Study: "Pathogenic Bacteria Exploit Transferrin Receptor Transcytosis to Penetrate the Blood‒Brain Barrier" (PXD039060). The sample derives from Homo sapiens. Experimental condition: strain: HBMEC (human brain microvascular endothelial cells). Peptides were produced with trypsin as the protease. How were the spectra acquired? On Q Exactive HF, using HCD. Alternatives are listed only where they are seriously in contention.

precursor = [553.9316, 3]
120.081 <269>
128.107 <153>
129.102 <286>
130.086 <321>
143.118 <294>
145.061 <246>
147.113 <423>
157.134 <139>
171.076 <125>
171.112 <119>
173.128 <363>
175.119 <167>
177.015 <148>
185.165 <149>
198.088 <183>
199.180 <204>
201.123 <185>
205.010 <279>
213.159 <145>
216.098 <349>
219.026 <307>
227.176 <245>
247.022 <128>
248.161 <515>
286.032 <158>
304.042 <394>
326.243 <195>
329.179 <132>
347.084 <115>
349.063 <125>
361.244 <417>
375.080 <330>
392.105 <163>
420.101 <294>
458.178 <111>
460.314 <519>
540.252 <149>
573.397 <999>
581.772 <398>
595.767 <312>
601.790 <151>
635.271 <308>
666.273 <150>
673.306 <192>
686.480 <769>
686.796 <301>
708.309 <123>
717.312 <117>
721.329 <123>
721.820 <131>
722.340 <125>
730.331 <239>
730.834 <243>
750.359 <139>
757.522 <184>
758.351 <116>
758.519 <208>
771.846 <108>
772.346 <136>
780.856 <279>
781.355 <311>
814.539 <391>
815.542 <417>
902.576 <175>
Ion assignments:
- y1, 147.113
- y13 2+, 673.306
- y14 2+, 730.331
- y15 2+, 780.856
- b2, 201.123
- y1-H2O, 129.102
- y1-NH3, 130.086
- y14-H2O 2+, 721.329
- y14-NH3 2+, 721.820
- y15-H2O 2+, 771.846
- y15-NH3 2+, 772.346
- a2, 173.128
- F immonium, 120.081
- y14 2+ isotope, 730.834
- y15 2+ isotope, 781.355
Call: VTNGAFTGEISPGMIK with a calcium ion in place of two protons (+37.947 Da) (unlocalised)
Confidence in the match: 40%